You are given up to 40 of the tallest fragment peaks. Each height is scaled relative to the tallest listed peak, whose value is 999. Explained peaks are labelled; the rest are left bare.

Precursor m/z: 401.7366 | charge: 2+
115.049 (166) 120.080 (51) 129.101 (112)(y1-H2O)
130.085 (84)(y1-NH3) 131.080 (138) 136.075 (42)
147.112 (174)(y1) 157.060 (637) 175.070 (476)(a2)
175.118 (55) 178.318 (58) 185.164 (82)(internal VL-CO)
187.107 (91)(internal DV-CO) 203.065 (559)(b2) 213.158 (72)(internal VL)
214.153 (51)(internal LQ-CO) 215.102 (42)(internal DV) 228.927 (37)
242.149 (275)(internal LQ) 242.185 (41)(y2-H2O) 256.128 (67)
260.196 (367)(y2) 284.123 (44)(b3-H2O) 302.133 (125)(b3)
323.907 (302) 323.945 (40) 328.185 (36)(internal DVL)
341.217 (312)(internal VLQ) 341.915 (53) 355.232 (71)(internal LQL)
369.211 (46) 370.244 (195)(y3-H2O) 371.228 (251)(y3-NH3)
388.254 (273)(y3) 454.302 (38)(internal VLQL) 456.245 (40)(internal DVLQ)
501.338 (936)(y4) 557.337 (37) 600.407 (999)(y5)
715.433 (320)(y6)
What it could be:
* SDVLQLK (99%)
Elemental formula: C35H63N9O12
Precursor mass error: -1.2 ppm
Intensity explained: 78%
Bond coverage: 6 of 6
Observed mass: 801.459 Da
Residues the ladder does not order: none

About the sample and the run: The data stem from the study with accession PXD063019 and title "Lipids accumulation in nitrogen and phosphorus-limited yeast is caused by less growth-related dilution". Species in the dataset: Yarrowia lipolytica and Rhodotorula toruloides. Protein cleavage by trypsin. MS2 fragmentation method: HCD.